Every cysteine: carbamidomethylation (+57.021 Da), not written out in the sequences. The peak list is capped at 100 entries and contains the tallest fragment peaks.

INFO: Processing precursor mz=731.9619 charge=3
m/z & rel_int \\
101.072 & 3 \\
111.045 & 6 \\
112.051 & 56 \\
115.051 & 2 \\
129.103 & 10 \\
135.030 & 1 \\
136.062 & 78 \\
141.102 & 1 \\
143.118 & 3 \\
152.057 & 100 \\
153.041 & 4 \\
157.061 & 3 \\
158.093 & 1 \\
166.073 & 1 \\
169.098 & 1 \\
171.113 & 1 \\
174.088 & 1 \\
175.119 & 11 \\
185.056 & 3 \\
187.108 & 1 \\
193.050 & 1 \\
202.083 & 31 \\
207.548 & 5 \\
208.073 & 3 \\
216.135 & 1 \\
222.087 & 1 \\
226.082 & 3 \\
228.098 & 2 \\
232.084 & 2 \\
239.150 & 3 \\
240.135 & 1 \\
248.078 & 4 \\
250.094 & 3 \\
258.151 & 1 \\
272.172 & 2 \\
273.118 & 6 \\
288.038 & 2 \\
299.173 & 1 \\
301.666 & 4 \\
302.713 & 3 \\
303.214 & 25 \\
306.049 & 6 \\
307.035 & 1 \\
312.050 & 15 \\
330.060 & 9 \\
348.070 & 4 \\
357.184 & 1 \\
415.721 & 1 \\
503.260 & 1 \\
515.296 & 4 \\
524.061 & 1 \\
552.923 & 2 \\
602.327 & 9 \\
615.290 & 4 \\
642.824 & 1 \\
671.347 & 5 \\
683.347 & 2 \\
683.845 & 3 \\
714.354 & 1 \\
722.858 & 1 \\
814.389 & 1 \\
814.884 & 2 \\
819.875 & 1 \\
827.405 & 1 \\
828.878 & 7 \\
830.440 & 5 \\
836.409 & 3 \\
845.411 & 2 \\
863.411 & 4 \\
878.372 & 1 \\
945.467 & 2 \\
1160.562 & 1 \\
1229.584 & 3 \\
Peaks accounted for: 158.093 is y(1)-17, 174.088 is a(2), 175.119 is y(1), 185.056 is b(2)-17, 202.083 is b(2), 258.151 is y(4)^2, 273.118 is b(3), 301.666 is y(5)^2, 303.214 is y(2), 357.184 is y(6)-18^2, 415.721 is y(7)^2, 515.296 is y(4), 602.327 is y(5), 615.290 is y(12)-98^2, 722.858 is y(14)-98^2, 830.440 is y(7), 945.467 is y(8), 1160.562 is y(11), 1229.584 is y(12)-98
Putative IDs:
- SNAPS(ph)DSKS(ph)GSADVESPDKR [70%]
- SNAPS(ph)DSKSGS(ph)ADVESPDKR [20%]
Too few site-determining ions to place the modification firmly.

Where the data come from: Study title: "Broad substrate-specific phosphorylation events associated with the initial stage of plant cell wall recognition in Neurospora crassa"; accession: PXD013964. In terms of species, the sample is from Neurospora crassa. Sample details: strain: FGSC 2489; genotype: wild type; medium: Vogel's salts, pre-grown on 2% sucrose; treatment: D-galacturonic acid + L-rhamnose; dose: 1 mM each; time: 2 minute; extract: IMAC phosphopeptide enrichment. Instrument of acquisition: Q Exactive.